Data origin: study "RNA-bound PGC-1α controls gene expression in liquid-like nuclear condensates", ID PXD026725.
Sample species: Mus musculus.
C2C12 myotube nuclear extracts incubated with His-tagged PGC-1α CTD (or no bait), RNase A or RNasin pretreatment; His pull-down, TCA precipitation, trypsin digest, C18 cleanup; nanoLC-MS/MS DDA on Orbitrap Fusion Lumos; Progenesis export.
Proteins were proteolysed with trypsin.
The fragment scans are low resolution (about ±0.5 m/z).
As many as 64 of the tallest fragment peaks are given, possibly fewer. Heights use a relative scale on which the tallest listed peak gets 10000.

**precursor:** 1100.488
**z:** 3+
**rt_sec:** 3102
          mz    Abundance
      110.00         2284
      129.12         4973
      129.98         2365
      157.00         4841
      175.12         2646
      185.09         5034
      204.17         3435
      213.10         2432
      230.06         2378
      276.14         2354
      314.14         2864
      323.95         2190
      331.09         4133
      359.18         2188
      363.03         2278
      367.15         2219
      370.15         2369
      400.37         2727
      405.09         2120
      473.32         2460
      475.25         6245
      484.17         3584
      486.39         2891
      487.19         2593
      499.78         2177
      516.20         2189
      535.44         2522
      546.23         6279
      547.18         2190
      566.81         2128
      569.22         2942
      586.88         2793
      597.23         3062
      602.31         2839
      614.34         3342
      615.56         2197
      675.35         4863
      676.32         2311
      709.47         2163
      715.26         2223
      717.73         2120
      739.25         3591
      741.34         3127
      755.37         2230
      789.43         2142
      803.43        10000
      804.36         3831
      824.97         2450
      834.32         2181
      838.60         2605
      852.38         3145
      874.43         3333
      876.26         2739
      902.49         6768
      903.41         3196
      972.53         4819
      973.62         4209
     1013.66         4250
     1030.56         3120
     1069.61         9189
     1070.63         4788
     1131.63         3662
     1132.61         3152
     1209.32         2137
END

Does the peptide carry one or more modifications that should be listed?
Affirmative: carbamidomethylation on C10 and carbamidomethylation on C17.

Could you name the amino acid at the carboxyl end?
Residue: arginine (R).

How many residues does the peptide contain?
29 residues long.

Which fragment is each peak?
y1 +R (175.12); y2 +T (276.14); y4 +AQ (475.25); y5 +A (546.23); y6 +E (675.35); y7 +Q (803.43); y8 +V (902.49); y9 +Q (1030.56); y10 +T (1131.63); b2^2+ +KK (129.12); b6 (715.26); b9 +SAV (972.53); b11^2+ +C[Carbamidomethyl]A (602.31); b5-NH3 (569.22); y5 M+1 (547.18); y6 M+1 (676.32); y7 M+1 (804.36); y8 M+1 (903.41)

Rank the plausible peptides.
KKEAEESAVC[Carbamidomethyl]AVEDMEC[Carbamidomethyl]SDTQVQEAAQTR
Confidence: high, 99%

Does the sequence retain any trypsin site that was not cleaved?
No cut occurred after K1 and K2, so the count is 2.